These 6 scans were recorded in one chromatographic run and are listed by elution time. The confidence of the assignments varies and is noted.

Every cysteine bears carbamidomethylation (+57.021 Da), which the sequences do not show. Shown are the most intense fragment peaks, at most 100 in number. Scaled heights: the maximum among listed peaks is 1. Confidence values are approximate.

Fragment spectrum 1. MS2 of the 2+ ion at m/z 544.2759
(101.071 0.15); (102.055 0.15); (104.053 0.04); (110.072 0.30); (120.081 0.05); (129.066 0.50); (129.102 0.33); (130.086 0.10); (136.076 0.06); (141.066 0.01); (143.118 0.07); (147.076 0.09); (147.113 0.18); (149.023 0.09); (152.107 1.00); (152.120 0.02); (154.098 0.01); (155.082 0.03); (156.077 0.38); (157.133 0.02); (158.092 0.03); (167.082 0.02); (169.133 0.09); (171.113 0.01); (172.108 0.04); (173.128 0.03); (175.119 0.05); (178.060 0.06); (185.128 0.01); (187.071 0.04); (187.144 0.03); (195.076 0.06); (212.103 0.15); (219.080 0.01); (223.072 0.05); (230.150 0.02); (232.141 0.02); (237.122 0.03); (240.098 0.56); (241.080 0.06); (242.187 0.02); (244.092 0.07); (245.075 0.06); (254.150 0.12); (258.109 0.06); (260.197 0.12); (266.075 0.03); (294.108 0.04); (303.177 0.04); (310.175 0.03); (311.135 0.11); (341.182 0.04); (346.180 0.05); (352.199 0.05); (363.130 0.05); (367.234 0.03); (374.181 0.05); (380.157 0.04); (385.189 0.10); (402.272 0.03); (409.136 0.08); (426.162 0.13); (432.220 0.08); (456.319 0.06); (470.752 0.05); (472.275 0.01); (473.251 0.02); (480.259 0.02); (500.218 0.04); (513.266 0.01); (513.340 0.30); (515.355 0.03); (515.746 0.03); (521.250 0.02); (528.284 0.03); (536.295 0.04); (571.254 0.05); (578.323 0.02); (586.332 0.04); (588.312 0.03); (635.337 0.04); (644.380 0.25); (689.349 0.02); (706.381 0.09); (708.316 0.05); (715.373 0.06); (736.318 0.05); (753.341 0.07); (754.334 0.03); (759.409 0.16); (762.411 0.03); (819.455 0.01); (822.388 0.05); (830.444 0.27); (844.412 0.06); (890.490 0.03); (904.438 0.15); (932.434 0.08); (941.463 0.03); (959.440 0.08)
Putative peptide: EQADMGK[Crotonyl]LK (0.99)
Share of listed intensity explained: 37% | Precursor neutral mass: 1086.537 Da
Explained peaks: {"b2-H2O": 240.098, "y1-H2O": 129.102, "y4": 513.340, "y7": 830.444, "y5": 644.380, "y1": 147.113, "y6": 759.409, "a1": 102.055, "imm. Q": 101.071, "b4-H2O": 426.162, "y2": 260.197, "b3-H2O": 311.135, "int. MGK[Crotonyl]": 385.189, "y1-NH3": 130.086, "b2-NH3": 241.080, "b2": 258.109, "y3": 456.319, "y8-H2O 2+": 470.752, "imm. M": 104.053, "int. DMGK[Crotonyl]": 500.218, "int. GK[Crotonyl]L": 367.234, "y2-H2O": 242.187}

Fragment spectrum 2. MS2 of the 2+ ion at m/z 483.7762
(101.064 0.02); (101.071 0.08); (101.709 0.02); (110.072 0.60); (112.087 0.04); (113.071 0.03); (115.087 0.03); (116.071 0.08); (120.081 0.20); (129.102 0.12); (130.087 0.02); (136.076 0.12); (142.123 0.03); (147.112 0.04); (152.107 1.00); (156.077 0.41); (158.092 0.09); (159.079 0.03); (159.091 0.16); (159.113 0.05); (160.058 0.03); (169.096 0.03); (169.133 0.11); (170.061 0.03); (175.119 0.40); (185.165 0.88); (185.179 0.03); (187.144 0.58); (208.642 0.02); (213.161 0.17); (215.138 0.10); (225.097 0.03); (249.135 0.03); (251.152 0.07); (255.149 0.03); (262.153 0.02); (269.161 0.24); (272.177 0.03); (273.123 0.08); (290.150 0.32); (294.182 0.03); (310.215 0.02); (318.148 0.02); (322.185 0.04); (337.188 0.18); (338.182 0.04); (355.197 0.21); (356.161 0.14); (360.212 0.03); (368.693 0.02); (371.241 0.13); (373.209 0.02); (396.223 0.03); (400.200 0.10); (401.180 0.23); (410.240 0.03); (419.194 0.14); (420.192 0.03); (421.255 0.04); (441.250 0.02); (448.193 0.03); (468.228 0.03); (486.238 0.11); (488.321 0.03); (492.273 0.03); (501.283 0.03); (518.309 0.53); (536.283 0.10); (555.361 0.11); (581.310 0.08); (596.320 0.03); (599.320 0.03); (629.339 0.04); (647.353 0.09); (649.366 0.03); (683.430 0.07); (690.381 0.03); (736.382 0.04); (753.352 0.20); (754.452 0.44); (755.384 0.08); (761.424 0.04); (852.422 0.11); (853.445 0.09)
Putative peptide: no peptide assigned
Precursor neutral mass: 965.538 Da

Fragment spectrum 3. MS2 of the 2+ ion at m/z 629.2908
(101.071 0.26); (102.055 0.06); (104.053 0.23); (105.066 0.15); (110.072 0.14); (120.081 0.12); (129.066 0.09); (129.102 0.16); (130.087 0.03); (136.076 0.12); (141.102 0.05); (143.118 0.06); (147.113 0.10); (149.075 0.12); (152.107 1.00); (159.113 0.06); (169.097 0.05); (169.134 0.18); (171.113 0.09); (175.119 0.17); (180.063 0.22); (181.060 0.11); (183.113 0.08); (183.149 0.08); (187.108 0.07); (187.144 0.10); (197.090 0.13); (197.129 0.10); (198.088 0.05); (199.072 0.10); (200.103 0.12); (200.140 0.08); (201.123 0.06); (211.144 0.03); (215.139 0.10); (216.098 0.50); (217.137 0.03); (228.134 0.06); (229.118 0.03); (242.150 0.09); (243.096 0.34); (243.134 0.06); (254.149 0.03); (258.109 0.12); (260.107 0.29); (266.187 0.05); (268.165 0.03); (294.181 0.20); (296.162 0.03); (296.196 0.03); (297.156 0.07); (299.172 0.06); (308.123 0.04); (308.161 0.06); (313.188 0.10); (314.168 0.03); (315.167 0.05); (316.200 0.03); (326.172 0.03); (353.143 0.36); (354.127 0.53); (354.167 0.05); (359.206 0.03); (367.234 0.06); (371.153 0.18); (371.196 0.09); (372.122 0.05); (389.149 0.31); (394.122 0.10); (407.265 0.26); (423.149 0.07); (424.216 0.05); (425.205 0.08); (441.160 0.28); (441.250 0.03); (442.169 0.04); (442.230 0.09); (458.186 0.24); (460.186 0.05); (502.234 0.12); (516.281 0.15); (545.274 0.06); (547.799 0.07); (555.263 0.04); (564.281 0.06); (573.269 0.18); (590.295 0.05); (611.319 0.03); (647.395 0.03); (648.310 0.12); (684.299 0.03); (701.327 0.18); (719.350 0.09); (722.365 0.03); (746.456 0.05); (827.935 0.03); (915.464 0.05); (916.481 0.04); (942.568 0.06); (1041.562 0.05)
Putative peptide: unidentified
Precursor neutral mass: 1256.567 Da

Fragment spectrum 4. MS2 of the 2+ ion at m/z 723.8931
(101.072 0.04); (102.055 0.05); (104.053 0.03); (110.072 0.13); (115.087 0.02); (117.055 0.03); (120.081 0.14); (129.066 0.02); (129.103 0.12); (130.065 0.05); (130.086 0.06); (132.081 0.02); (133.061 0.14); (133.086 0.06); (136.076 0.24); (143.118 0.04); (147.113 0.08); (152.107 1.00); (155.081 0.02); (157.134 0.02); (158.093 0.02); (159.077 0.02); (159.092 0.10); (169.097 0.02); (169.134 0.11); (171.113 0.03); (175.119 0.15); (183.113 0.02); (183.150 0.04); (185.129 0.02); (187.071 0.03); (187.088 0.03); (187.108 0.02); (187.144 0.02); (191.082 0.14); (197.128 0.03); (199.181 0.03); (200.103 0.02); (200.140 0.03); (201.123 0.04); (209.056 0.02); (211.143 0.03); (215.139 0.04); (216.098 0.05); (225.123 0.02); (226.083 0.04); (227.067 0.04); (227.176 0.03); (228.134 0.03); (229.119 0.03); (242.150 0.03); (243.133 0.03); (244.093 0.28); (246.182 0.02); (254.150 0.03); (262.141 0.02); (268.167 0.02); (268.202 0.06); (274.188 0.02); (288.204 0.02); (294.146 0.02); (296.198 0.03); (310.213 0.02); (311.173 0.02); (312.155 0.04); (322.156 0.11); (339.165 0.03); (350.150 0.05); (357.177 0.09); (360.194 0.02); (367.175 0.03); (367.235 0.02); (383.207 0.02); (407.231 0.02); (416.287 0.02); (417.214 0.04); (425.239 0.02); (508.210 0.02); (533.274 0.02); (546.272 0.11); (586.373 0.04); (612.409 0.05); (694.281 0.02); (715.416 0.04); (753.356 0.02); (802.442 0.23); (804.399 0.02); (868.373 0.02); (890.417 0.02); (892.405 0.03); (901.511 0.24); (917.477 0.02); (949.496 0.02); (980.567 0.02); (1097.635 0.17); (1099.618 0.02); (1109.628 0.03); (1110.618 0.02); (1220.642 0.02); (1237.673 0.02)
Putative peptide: no confident match
Precursor neutral mass: 1445.772 Da

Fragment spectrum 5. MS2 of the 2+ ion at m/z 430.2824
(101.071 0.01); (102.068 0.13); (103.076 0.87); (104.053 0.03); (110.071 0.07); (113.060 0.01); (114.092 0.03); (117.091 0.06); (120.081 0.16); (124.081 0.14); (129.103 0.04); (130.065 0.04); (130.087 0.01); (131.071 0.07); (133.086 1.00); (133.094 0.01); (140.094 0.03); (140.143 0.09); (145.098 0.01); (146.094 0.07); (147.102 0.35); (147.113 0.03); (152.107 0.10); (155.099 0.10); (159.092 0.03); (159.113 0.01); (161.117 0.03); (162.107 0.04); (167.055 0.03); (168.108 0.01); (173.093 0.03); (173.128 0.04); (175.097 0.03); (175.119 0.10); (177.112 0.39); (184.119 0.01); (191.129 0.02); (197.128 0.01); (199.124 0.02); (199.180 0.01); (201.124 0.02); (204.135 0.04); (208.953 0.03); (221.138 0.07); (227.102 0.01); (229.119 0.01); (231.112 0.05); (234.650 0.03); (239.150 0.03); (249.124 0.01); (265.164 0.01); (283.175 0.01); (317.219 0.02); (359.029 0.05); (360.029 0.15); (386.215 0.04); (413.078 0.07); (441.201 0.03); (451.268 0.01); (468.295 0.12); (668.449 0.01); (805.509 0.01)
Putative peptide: no confident match
Precursor neutral mass: 858.550 Da

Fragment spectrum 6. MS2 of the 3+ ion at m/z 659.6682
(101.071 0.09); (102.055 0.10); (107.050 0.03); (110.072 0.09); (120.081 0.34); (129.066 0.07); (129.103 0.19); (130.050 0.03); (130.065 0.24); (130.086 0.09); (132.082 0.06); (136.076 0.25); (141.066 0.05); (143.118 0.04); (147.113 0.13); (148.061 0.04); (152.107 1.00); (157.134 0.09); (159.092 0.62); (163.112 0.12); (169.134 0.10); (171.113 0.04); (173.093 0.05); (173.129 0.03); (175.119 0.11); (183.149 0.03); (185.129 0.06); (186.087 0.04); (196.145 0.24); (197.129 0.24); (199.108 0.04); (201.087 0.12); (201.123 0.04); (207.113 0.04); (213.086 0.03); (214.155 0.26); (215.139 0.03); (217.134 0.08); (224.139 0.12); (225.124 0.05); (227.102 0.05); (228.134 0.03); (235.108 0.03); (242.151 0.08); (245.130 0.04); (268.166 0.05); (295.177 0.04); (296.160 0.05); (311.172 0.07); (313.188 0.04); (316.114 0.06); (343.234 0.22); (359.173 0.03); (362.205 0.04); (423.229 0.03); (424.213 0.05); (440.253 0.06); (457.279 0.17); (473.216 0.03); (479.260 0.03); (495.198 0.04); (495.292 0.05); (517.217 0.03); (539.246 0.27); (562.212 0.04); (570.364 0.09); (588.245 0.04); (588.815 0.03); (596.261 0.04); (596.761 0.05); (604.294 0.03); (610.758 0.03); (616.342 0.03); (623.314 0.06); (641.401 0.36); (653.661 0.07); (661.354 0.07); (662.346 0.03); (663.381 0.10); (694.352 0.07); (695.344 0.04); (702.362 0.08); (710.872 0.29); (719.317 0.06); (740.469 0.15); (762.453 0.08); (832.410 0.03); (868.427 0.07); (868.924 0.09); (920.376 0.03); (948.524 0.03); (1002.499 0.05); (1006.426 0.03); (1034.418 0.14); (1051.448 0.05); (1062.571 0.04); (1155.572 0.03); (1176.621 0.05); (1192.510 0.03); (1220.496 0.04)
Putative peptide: no confident match
Precursor neutral mass: 1975.983 Da

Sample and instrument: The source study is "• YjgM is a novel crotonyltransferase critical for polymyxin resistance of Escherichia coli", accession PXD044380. The sample was taken from Escherichia coli. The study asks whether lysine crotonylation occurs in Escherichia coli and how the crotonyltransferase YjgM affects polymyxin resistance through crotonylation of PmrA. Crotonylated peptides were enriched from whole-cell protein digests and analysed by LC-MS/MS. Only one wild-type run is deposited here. Whole-cell protein digested with trypsin; crotonyl-lysine peptides enriched with anti-crotonyl resin; nanoLC on a 15 cm C18 column with a 40 min gradient; NSI Q Exactive Plus MS/MS. Conditions of this sample: material: whole-cell protein; genotype: wild type; extract: crotonyl-lysine peptide enrichment. Digestion: trypsin. Fragmentation technique: HCD.